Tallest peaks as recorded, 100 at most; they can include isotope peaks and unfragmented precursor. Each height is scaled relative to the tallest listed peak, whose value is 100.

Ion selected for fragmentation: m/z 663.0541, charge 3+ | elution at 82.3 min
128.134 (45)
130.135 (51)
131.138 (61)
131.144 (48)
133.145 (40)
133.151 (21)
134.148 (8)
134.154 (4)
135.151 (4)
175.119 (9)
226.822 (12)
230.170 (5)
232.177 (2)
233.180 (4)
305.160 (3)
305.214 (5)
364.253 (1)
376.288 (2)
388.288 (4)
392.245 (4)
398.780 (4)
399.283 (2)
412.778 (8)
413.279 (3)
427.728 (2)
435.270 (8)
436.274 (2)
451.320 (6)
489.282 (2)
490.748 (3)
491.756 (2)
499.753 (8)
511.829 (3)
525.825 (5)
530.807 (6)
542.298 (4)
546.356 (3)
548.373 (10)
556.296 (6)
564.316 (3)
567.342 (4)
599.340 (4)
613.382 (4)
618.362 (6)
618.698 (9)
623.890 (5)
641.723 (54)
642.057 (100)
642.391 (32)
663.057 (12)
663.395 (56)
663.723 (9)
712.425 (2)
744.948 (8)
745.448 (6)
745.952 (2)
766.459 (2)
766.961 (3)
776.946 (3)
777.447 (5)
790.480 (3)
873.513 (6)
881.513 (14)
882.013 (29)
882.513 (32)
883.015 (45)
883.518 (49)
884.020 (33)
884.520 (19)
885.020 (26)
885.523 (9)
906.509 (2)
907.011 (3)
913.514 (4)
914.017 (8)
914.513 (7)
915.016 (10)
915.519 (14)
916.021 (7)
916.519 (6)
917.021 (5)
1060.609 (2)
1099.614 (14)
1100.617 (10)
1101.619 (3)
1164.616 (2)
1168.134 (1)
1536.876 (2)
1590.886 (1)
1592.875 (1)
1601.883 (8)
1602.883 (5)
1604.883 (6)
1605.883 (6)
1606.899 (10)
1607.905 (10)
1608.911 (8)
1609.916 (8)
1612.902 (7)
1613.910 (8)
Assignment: [TMTpro]-SK[TMTpro]PEM[Oxidation]LIELFR (confidence 90%)
Modifications: a TMTpro tag on the N-terminus, a TMTpro tag on K2 and oxidation on M5 | Elemental formula: C78[13C]14H153N17[15N]4O24S | Calculated mass: 1986.1469 Da | Mass error: -3.2 ppm | Explained intensity: 49% | Backbone bonds with an ion: 7 of 10
Peaks accounted for: 128.134 reporter | 130.135 reporter | 131.138 reporter | 131.144 reporter | 133.145 reporter | 133.151 reporter | 134.148 reporter | 134.154 reporter | 135.151 reporter | 175.119 y(1) | 305.160 y(2)-17 | 305.214 cleaved tag | 364.253 a(1) | 392.245 b(1) | 412.778 b(2)^2 | 413.279 b(2)^2+i | 435.270 y(3) | 436.274 y(3)+i | 525.825 b(4)^2 | 564.316 y(4) | 599.340 b(5)^2 | 641.723 p-64^3 | 642.057 p-64^3+i | 642.391 p-64^3+2i | 663.057 p^3 | 712.425 b(7)^2 | 776.946 b(8)^2 | 777.447 b(8)^2+i | 790.480 y(6) | 873.513 y(7)-64 | 1099.614 y(9)-64 | 1100.617 y(9)-64+i | 1101.619 y(9)-64+2i

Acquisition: Digestion enzyme: trypsin. Acquired on Orbitrap Fusion Lumos.